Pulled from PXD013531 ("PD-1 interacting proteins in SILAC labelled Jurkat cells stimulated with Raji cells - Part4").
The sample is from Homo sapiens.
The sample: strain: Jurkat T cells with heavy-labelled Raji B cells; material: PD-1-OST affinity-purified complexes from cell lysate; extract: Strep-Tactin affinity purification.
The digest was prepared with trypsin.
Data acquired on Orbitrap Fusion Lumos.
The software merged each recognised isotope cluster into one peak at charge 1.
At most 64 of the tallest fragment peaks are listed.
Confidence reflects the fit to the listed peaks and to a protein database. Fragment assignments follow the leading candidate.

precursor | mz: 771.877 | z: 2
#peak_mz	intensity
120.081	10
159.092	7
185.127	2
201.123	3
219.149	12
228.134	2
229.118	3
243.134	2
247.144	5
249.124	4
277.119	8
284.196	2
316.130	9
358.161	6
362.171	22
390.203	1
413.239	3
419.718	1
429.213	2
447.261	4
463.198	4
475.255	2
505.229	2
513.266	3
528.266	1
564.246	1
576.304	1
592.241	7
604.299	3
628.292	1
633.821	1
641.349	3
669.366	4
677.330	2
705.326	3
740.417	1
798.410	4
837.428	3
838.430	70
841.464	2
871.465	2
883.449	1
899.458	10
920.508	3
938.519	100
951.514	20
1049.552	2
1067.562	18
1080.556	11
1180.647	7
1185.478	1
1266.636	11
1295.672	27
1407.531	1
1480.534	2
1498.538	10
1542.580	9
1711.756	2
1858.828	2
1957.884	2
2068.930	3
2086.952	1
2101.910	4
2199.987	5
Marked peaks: 185.127 y1 +R[+10.0083], 513.266 y4 +EAQ, 628.292 y5 +D, 838.430 y7 +PL, 419.718 y7 2+, 951.514 y8 +L, 1080.556 y9 +E, 1266.636 y10 +W, 633.821 y10 2+, 277.119 b2 +FE, 463.198 b3 +W, 592.241 b4 +E, 705.326 b5 +L, 249.124 a2, 564.246 a4, 677.330 a5, 358.161 int. LDE, 429.213 int. WEL, 120.081 Imm-F, 159.092 Imm-W
Best match: FEWELPLDEAQR[+10.0083] [confident, 99%]
PTMs: a heavy SILAC label on R12
Formula: C64[13C]6H101N13[15N]4O22
Share of listed intensity explained: 36%
Bond coverage: 7 of 11
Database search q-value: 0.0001
Protein match: Extended synaptotagmin-1 (ESYT1, Q9BSJ8)
Position in protein: 1041-1052
Species: Homo sapiens
Observed mass: 1541.739 Da